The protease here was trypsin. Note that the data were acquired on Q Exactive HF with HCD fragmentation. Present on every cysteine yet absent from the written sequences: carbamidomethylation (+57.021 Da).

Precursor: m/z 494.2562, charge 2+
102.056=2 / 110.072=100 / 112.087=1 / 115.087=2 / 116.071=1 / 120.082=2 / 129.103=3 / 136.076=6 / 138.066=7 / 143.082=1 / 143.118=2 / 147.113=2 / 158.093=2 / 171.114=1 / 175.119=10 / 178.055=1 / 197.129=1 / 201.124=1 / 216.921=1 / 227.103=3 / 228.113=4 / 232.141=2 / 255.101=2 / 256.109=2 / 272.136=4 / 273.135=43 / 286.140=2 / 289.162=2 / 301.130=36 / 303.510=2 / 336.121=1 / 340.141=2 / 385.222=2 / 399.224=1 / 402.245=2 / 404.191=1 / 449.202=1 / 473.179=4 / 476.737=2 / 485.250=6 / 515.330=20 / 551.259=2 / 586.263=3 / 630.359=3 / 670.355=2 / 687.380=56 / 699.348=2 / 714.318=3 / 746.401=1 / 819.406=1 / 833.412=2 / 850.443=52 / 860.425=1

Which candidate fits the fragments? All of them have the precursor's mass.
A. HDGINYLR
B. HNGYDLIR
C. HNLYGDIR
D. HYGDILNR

Best fit: D

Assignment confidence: almost certain, 99%
Explained peaks:
* 110.072 = H immonium
* 112.087 = R-NH3 immonium
* 136.076 = Y immonium
* 158.093 = y1-NH3
* 175.119 = y1
* 272.136 = y2-NH3
* 273.135 = a2
* 286.140 = internal GDI
* 289.162 = y2
* 301.130 = b2
* 336.121 = internal YGD
* 340.141 = b3-H2O
* 385.222 = y3-NH3
* 399.224 = internal GDIL
* 402.245 = y3
* 449.202 = internal YGDI
* 473.179 = b4
* 485.250 = precursor-H2O++
* 515.330 = y4
* 586.263 = b5
* 630.359 = y5
* 670.355 = y6-NH3
* 687.380 = y6
* 699.348 = b6
* 833.412 = y7-NH3
* 850.443 = y7